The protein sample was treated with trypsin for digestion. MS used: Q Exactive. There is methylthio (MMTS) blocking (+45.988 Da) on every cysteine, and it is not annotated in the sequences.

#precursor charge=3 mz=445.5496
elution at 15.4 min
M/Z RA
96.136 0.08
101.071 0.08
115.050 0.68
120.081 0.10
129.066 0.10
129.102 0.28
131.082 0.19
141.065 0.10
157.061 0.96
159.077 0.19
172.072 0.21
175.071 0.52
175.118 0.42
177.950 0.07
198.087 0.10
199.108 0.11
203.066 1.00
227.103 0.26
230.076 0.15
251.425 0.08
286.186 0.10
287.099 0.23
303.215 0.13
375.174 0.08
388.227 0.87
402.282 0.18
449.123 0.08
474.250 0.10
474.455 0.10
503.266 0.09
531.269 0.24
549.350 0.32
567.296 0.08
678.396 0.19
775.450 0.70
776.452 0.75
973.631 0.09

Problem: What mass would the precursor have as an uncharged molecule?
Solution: First m/z − 1.00728, then × 3: 1333.627 Da.

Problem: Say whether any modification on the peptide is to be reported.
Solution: Nope.

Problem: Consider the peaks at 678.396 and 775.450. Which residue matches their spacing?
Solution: The interval measures 97.054 and matches proline (P), residue mass 97.053.

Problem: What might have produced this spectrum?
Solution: SDAGGGDPEFVKR (near certain, 99%)

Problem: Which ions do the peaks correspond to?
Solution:
101.071 AG-CO internal
115.050 GG internal
120.081 imm(F)
129.066 AG internal
172.072 GGG internal
175.071 a2
175.118 y1
199.108 PE-CO internal
203.066 b2
227.103 PE internal
230.076 GGD internal
286.186 y2-NH3
287.099 GGGD internal
303.215 y2
388.227 y6 2+
402.282 y3
474.250 y8 2+
531.269 y10 2+
549.350 y4
678.396 y5
775.450 y6

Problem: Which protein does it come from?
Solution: Troponin T isoform X4 (LOC103514096, A0A3Q0J8A6), residues 25 to 37.

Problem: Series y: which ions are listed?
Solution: y1, y2, y3, y4, y5, y6, y8 and y10.

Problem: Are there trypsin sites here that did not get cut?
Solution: missed=1; after K12.